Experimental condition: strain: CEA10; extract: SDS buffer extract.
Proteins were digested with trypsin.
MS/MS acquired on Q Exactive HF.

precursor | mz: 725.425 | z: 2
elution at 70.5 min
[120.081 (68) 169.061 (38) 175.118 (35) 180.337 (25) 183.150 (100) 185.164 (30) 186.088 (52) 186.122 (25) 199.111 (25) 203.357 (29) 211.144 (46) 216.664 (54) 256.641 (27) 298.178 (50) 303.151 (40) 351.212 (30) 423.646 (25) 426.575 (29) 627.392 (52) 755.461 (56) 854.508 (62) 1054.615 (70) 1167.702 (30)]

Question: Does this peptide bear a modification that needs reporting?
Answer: No reportable modification.

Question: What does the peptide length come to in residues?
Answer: The peptide is 13 residues long.

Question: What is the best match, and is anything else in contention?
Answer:
1) GQPLSLVQPEILR	0.99

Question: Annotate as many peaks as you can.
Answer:
y1 175.12
y5 627.39
y7 854.51
y9 1054.62
y10 1167.70
b2 186.09
b2-NH3 169.06
int(PLS) 298.18

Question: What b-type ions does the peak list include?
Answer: b2.

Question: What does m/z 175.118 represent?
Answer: The ion at m/z 175.118 is y1, corresponding to the last residue (R), charge 1+.

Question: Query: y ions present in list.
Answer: y1, y5, y7, y9 and y10.

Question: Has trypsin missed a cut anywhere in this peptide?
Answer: None.